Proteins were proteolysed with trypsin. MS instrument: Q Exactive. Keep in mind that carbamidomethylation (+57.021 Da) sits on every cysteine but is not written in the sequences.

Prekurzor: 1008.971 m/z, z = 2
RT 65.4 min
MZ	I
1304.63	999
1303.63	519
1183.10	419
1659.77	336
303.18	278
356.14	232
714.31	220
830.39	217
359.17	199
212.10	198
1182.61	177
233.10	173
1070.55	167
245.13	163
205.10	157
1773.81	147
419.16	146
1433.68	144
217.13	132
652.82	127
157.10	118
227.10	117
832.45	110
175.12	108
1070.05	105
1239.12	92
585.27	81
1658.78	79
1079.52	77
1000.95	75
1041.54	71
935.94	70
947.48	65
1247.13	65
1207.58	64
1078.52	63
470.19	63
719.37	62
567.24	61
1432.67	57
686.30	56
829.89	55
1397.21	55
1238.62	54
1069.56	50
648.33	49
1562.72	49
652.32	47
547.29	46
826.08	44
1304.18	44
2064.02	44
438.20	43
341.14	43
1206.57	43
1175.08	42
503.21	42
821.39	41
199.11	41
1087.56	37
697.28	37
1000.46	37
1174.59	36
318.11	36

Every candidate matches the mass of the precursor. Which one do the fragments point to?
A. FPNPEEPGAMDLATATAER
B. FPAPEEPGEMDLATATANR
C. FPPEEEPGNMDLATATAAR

Candidate A.

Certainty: confident, 99%
Peak assignments:
y13	1303.63
int(PEE)	356.14
b6	714.31
b3	359.17
b2	245.13
a2	217.13
y8	832.45
y1	175.12
b5	585.27
y16	1658.78
y10 13C	1079.52
y9	947.48
y10	1078.52
int(NPEE)	470.19
y7	719.37
int(PNPEE)	567.24
y14	1432.67
y16++	829.89
y6	648.33
y13++	652.32
y5	547.29
int(PNPE)	438.20
int(NPE)	341.14
y12	1206.57
b6-NH3	697.28
precursor-NH3++	1000.46
int(AMD)	318.11